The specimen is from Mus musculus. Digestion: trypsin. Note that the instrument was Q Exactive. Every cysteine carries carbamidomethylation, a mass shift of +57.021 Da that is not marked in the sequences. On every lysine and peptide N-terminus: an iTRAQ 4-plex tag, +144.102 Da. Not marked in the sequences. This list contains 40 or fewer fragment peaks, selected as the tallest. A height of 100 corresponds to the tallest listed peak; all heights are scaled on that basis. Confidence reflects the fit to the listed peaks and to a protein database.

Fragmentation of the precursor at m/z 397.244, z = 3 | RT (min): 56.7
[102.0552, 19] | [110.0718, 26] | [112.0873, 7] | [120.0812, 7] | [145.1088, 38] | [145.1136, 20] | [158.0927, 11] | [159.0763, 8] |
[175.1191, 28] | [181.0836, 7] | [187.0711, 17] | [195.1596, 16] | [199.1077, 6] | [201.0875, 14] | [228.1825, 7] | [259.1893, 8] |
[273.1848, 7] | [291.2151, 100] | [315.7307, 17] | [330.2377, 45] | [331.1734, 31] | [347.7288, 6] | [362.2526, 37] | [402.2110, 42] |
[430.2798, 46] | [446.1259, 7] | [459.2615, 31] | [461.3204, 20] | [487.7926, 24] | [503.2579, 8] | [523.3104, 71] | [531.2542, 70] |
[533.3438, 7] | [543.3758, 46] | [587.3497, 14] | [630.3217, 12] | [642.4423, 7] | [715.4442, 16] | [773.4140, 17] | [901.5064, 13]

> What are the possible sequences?
ADAEVLRK
Match probability: 0.99
Alternatives: none

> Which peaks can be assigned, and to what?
[(102.06, "immonium E"), (112.09, "immonium R-NH3"), (145.11, "cleaved tag"), (159.08, "int. DA-CO"), (187.07, "int. DA"), (201.09, "int. AE"), (291.22, "y1"), (330.24, "y4^2"), (331.17, "b2"), (402.21, "b3"), (430.28, "y6^2"), (487.79, "y7^2"), (503.26, "a4"), (531.25, "b4"), (543.38, "y3-NH3"), (630.32, "b5"), (642.44, "y4-NH3")]

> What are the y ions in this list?
y1, y4, y6 and y7.

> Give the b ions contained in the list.
b2, b3, b4 and b5.